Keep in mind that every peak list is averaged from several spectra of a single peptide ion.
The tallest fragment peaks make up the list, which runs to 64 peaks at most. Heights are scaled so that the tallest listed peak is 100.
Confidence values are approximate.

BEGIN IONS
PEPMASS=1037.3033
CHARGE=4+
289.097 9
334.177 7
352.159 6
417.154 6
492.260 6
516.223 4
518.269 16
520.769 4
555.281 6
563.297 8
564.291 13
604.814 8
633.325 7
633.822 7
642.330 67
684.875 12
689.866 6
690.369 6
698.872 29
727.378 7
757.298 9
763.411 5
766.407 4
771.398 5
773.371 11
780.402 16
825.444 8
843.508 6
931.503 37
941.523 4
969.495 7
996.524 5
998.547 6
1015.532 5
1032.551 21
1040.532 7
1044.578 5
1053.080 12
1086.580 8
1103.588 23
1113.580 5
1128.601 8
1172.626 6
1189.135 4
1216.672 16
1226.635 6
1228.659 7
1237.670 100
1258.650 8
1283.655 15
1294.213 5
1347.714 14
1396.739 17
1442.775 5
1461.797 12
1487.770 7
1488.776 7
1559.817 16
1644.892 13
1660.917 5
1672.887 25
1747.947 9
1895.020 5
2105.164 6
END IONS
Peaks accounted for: y4 at 492.260; y5 at 563.297; y7 at 763.411; y9 at 931.503; y10 at 1032.551; y11 at 1103.588; y12 at 1216.672; y13 at 1347.714; y16 at 1660.917; y17 at 1747.947; y18 at 1895.020; y20 at 2105.164; y20^2 at 1053.080; y24^2 at 1189.135; y25^2 at 1237.670; y25^3 at 825.444; b2 at 289.097; b3 at 417.154; b4 at 516.223; b6 at 773.371; b8 at 969.495; b9 at 1040.532; b9^2 at 520.769; b10^2 at 564.291; b11 at 1226.635; b12 at 1283.655; b12^2 at 642.330; b13 at 1396.739; b13^2 at 698.872; b14^2 at 780.402; b15 at 1672.887; y10-17 at 1015.532; y14-18 at 1442.775; y25-18^2 at 1228.659; b10-18^2 at 555.281; b11-18^2 at 604.814; b12-18^2 at 633.325; b12-17^2 at 633.822; b13-18^2 at 689.866; b14-18^2 at 771.398; a15 at 1644.892; GLY internal at 334.177; b13-18^2 13C at 690.369
Call: C(+57.02)QQVTRPVASVGLYIPGGSAPLFSTVLMLATPASIAGC(+57.02)KK, 99%
Theoretical neutral mass: 4145.1839 Da
Bonds covered: 25 of 39
Protein: Histidinol dehydrogenase (hisD, P06988)
Residues: 117-156
Species: Escherichia coli

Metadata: The sample was prepared from Escherichia coli. Note that fragmentation was by HCD.